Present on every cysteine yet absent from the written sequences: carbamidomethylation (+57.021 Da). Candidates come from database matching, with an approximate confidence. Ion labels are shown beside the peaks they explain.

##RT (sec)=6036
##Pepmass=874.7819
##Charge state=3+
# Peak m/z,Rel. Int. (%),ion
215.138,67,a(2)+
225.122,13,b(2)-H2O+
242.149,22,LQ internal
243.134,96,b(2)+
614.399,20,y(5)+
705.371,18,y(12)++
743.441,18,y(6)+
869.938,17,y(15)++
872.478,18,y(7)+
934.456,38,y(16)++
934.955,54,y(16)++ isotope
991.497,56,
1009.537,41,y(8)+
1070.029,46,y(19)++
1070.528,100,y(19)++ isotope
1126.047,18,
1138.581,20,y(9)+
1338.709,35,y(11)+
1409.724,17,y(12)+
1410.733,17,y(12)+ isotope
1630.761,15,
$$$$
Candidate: LELQSALEEAEASLEHEEGK[+27.9949]ILR 0.85
Modifications: formylation on K20; Precursor error: +2.1 ppm; Matched intensity: 88%; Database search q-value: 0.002

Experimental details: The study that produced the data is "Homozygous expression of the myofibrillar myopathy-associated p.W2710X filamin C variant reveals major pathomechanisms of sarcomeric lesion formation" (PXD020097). This one is from Mus musculus. The sample: material: soleus muscle fiber sarcoplasm, laser-microdissected; extract: tryptic digest. Protease: trypsin. Mass spectrometer used: Q Exactive.